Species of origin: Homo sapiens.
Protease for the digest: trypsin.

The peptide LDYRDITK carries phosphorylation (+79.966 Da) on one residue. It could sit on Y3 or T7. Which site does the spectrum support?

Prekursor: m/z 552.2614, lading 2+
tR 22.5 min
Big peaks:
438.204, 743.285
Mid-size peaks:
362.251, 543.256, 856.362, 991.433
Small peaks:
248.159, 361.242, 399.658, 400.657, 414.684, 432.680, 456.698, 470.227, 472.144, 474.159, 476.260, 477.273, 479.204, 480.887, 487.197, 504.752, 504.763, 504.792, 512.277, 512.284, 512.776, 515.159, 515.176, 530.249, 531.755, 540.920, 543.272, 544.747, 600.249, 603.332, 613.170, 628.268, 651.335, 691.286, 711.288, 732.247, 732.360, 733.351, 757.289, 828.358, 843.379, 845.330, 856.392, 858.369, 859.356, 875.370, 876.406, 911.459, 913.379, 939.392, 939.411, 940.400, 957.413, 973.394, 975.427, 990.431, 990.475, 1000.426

The modification must be on Y3, not on T7, to fit y3 at 361.242, b5 at 743.285 and b6 at 856.362. LDY[Phospho]RDITK, with Y3 as the site.

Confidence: 99%
Matched peaks:
248.159	y2
361.242	y3
438.204	y6++
472.144	b3
479.204	b7++
487.197	y7-NH3++
543.256	p-H2O++
743.285	b5
828.358	a6
856.362	b6
858.369	y6-NH3
939.392	b7-H2O
940.400	b7-NH3
957.413	b7
973.394	y7-NH3
990.431	y7